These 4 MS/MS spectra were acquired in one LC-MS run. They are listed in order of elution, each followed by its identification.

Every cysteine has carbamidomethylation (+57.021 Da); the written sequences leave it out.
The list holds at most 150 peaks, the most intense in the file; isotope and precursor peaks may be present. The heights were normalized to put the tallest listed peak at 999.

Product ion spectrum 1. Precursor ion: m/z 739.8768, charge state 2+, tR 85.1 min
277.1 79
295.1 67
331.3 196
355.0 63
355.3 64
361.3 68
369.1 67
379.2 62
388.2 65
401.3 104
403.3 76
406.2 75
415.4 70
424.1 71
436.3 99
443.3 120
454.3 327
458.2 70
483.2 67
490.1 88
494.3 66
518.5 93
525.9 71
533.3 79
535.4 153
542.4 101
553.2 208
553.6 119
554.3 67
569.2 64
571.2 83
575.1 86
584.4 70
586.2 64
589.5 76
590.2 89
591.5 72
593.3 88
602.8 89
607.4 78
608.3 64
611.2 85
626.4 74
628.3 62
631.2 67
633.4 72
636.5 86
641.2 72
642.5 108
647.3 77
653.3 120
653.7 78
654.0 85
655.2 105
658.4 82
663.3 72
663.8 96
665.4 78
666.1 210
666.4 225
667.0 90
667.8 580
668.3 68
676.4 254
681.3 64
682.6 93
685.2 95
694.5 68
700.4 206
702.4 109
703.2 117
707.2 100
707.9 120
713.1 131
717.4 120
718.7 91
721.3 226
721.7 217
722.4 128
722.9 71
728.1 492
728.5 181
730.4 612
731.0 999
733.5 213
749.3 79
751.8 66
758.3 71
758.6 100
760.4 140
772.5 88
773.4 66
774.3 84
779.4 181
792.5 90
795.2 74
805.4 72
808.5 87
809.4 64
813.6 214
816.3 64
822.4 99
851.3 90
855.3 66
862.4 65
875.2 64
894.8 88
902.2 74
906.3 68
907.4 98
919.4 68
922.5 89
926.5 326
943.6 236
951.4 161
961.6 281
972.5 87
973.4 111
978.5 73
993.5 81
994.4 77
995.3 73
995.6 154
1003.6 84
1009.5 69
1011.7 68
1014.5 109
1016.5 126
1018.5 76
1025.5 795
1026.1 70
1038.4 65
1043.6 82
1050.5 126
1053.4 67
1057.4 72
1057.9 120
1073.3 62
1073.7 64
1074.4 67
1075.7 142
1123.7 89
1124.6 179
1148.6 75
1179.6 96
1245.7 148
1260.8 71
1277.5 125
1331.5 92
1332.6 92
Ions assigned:
mz,ion
406.2,y4
666.4,y6
779.4,y7
926.5,y8
1025.5,y9
1124.6,y10
667.8,y12++
355.3,b4
454.3,b5
553.2,b6
700.4,b7
1073.7,b10
1245.7,b12
388.2,y4-H2O
436.3,b5-H2O
535.4,b6-H2O
731.0,parent-H2O++
Putative peptide: GSPLVVM(ox)LPYGDSK
Certainty: very high

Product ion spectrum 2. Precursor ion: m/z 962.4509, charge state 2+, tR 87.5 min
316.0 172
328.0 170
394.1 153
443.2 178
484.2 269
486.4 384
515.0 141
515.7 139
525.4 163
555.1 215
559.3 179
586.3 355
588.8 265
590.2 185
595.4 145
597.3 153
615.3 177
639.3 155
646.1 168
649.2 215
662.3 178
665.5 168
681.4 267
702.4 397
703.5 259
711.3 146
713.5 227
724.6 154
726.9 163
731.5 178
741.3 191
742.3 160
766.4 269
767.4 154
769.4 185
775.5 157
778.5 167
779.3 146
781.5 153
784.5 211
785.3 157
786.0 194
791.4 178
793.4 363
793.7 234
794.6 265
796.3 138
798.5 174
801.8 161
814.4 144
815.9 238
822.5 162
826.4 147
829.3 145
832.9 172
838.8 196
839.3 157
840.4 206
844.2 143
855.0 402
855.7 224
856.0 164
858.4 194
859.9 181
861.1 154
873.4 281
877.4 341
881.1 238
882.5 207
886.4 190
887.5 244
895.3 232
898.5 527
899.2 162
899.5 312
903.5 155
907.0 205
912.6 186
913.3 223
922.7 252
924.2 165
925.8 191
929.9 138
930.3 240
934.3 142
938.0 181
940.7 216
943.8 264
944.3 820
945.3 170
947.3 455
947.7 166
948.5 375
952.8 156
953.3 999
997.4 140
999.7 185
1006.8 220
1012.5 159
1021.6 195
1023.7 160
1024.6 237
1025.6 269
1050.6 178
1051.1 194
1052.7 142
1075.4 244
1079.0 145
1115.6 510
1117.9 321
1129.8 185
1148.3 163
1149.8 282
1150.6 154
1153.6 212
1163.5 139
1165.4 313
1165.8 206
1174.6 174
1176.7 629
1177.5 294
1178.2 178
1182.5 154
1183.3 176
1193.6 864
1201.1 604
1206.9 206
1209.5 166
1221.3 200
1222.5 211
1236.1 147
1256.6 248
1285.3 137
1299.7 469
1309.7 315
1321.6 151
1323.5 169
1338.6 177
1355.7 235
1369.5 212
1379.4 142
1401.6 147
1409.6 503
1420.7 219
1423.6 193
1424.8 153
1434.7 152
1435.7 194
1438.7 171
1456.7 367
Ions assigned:
mz,ion
486.4,y4
615.3,y5
702.4,y6
858.4,y8
1021.6,y9
1149.8,y10
1409.6,y12
775.5,b7
903.5,b8
1222.5,b11
1309.7,b12
1438.7,b13
886.4,b8-NH3
1420.7,b13-H2O
953.3,parent-H2O++
Putative peptide: ASQDLMEQYGVSEPELK
Certainty: high

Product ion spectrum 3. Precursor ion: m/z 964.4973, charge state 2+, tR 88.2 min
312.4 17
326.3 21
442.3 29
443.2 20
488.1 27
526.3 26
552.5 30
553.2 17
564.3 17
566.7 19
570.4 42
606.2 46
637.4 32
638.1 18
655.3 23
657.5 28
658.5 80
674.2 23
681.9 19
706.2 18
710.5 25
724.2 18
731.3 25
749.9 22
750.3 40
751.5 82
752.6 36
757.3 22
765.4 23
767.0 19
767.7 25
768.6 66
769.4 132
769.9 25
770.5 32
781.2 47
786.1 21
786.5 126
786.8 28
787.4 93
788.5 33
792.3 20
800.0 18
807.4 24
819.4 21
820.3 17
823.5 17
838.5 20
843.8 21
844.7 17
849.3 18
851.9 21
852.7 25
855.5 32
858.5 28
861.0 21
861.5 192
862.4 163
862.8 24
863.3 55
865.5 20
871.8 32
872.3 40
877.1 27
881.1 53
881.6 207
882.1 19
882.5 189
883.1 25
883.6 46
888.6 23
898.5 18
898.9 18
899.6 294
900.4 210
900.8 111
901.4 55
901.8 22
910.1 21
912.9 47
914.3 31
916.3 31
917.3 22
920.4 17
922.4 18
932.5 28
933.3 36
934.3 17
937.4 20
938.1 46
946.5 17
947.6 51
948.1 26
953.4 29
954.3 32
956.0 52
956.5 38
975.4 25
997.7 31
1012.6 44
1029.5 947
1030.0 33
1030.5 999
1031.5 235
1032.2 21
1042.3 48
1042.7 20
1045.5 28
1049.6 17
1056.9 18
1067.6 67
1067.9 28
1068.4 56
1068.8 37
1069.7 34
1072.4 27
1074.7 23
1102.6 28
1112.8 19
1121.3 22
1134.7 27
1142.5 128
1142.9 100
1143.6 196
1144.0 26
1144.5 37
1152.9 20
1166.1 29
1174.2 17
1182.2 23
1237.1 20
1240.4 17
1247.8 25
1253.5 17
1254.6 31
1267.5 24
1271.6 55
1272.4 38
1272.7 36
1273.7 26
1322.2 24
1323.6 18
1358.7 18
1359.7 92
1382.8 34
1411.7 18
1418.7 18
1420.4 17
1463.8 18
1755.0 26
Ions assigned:
mz,ion
606.2,y6
861.5,y9
932.5,y10
1029.5,y11
1142.5,y12
1271.6,y13
570.4,b5
657.5,b6
786.5,b7
899.6,b8
1067.6,b10
1012.6,y11-NH3
1254.6,y13-NH3
769.4,b7-NH3
881.6,b8-H2O
900.4,b8 isotope
Putative peptide: LLTELSELPAPSADGTGTR
Certainty: high

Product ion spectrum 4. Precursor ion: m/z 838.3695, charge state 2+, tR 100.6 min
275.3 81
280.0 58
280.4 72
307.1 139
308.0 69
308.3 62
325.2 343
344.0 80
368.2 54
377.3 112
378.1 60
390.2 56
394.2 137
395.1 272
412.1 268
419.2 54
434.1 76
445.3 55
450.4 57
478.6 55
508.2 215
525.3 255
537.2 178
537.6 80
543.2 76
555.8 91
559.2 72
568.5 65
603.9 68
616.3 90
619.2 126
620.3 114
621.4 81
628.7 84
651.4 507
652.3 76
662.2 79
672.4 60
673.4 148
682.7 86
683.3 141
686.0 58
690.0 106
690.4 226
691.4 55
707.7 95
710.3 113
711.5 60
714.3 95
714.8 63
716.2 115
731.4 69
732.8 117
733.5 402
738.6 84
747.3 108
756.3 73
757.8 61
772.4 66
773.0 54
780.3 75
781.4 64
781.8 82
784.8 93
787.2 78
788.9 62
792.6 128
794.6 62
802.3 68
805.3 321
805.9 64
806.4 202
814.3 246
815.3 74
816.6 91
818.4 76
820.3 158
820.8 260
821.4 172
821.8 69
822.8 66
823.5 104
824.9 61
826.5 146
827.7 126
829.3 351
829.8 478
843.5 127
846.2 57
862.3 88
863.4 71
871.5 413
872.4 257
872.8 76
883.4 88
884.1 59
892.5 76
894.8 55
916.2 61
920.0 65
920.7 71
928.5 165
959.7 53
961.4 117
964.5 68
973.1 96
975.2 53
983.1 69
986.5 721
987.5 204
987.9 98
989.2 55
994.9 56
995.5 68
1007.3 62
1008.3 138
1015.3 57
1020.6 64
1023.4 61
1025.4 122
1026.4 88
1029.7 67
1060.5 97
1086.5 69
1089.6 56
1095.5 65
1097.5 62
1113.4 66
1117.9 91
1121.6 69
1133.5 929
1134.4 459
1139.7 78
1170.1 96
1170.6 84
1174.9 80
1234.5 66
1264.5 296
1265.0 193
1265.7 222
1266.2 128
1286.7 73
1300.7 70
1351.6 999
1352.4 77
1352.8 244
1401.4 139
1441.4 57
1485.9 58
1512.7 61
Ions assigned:
mz,ion
275.3,y3
390.2,y4
537.2,y5
651.4,y6
814.3,y7
871.5,y8
986.5,y9
1133.5,y10
1264.5,y11
1351.6,y12
732.8,y13++
325.2,b3
412.1,b4
543.2,b5
690.4,b6
805.3,b7
862.3,b8
1025.4,b9
1286.7,b11
1401.4,b12
307.1,b3-H2O
394.2,b4-H2O
395.1,b4-NH3
525.3,b5-H2O
672.4,b6-H2O
673.4,b6-NH3
1008.3,b9-NH3
1121.6,b10-H2O
1512.7,b14-NH3
829.8,parent-H2O++
652.3,y6 isotope
691.4,b6 isotope
815.3,y7 isotope
872.4,y8 isotope
987.5,y9 isotope
1026.4,b9 isotope
1134.4,y10 isotope
Putative peptide: NPISMFDGYNFDGAK
Certainty: very high

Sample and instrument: The sample originates from Prymnesium parvum. Sample conditions: strain: 12B1; material: lyophilized cell pellet; extract: tryptic peptides (urea/SDS lysate). Cleavage enzyme: trypsin. Mass spectrometer Orbitrap Fusion, fragmentation CID. Low-resolution MS/MS; allow 0.5 m/z on fragment masses.